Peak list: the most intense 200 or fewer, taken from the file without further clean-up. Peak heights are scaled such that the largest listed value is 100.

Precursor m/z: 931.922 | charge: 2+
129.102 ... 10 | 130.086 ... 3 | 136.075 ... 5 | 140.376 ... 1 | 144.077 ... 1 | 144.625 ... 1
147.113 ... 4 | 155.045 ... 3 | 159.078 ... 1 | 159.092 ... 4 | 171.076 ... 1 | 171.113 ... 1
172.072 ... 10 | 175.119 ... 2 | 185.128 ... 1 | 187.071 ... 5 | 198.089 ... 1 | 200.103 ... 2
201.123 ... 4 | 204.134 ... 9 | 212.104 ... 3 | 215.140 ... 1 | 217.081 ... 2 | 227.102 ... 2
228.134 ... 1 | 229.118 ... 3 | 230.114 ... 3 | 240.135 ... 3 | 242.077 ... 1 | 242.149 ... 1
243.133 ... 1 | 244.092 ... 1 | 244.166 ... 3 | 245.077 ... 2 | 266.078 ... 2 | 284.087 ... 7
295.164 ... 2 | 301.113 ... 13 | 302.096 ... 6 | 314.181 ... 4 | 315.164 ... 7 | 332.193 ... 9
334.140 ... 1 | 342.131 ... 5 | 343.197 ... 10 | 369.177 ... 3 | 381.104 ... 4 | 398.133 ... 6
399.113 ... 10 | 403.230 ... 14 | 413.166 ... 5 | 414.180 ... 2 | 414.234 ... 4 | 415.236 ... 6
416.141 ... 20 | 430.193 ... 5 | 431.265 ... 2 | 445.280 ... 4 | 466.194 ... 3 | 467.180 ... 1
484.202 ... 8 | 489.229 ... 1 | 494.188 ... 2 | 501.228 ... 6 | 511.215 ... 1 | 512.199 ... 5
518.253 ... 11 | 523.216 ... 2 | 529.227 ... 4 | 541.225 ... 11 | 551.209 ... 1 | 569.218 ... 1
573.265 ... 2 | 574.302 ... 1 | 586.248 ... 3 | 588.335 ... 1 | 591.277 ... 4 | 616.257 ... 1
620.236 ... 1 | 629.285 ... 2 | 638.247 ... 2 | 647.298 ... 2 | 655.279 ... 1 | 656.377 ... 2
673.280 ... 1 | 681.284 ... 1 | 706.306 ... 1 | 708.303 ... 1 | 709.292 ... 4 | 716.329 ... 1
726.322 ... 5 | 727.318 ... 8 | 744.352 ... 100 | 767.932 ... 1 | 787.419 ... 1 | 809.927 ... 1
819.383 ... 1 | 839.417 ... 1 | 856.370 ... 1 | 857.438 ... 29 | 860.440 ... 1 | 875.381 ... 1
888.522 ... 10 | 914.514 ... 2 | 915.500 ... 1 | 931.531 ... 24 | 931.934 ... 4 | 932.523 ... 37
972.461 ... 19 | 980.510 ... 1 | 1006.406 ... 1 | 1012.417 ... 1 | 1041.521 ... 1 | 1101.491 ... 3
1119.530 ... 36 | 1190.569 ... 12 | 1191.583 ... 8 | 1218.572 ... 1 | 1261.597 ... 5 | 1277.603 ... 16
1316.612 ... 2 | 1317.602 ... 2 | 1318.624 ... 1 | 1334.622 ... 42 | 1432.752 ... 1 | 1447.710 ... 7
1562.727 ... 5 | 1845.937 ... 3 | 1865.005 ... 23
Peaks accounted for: 147.113 [y1], 204.134 [y2], 332.193 [y3], 403.230 [y4], 518.253 [y5], 647.298 [y6], 744.352 [y7], 857.438 [y8], 972.461 [y9], 1119.530 [y10], 1190.569 [y11], 1277.603 [y12], 1334.622 [y13], 1447.710 [y14], 1562.727 [y15], 172.072 [b2], 301.113 [b3], 416.141 [b4], 529.227 [b5], 586.248 [b6], 673.280 [b7], 1006.406 [b10], 129.102 [y1-H2O], 130.086 [y1-NH3], 314.181 [y3-H2O], 315.164 [y3-NH3], 501.228 [y5-NH3], 629.285 [y6-H2O], 727.318 [y7-NH3], 839.417 [y8-H2O], 1316.612 [y13-H2O], 1317.602 [y13-NH3], 155.045 [b2-NH3], 284.087 [b3-NH3], 398.133 [b4-H2O], 399.113 [b4-NH3], 511.215 [b5-H2O], 512.199 [b5-NH3], 569.218 [b6-NH3], 1101.491 [b11-H2O], 144.077 [a2], 159.078 [int. SA], 171.113 [int. LG], 187.071 [int. GE], 200.103 [int. AQ], 201.123 [int. DL-CO], 217.081 [int. ED-CO], 227.102 [int. PE], 229.118 [int. DL], 245.077 [int. ED], 302.096 [int. GED], 334.140 [int. AFD], 342.131 [int. PED], 413.166 [int. PEDA], 541.225 [int. PEDAQ]
Sequence: NGEDLGSAFDLPEDAQGK, very high, 99%
Modified residues: none
Elemental formula: C78H119N21O32
Explained intensity: 66%
Cleavages seen: 16 of 17
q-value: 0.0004
Order not shown by the fragments: N1-G2

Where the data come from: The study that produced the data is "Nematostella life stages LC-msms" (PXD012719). Sample organism: Nematostella vectensis. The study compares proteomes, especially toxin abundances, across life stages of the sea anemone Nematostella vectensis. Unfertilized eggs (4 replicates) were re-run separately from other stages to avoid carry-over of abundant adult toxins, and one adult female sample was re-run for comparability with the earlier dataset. Digested with trypsin. The data come from Q Exactive. These are deconvoluted peaks, so an ion of higher charge, the precursor included, can appear at its 1+ m/z.